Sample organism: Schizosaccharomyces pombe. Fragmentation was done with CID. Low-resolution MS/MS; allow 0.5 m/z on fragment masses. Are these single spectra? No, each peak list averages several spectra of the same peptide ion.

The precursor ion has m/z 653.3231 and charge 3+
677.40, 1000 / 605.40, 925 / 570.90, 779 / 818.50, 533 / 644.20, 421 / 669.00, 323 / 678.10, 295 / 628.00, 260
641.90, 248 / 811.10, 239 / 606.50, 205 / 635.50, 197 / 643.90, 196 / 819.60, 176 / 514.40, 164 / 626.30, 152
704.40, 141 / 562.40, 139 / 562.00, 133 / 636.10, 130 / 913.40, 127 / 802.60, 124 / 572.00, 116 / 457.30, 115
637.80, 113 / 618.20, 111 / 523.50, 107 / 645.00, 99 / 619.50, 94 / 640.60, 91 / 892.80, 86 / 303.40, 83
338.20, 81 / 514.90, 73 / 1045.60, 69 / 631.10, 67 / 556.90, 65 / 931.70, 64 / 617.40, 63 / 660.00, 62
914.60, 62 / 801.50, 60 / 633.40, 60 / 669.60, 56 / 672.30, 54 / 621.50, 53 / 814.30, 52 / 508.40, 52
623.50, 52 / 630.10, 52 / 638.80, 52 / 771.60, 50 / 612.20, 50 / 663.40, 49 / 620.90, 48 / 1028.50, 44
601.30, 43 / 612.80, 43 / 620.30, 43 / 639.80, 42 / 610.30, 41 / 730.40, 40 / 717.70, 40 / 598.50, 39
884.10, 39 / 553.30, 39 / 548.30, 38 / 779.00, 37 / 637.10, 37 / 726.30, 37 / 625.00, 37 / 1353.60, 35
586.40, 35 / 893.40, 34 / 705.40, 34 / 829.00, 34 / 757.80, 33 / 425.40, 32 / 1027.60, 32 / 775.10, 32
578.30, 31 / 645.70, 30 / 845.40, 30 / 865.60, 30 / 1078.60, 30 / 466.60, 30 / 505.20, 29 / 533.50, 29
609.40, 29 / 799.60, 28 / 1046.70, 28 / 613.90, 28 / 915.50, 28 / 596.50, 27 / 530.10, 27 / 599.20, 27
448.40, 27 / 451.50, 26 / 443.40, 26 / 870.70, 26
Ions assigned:
- 677.40: b(13)²⁺
- 605.40: y(5)
- 570.90: b(11)²⁺
- 818.50: y(7)
- 628.00: b(12)²⁺
- 811.10: b(16)²⁺
- 606.50: y(5) iso1
- 819.60: y(7) iso1
- 514.40: b(10)²⁺
- 704.40: y(6)
- 562.00: b(11)-H2O²⁺
- 913.40: b(9)
- 457.30: b(9)²⁺
- 523.50: y(9)²⁺
- 892.80: b(17)²⁺
- 303.40: y(5)²⁺
- 338.20: y(2)
- 1045.60: y(9)
- 814.30: b(8)
- 508.40: y(4)
- 610.30: b(6)-H2O
- 1353.60: b(13)
- 705.40: y(6) iso1
- 775.10: y(14)²⁺
- 1046.70: y(9) iso1
Proposed peptide: NHSAAM(+15.99)EGVNINVPGIYR (confidence 99%)
Intensity explained: 51%; Source protein: Small ribosomal subunit protein mS26 (SPBC19F8.05, O60169); Species: Schizosaccharomyces pombe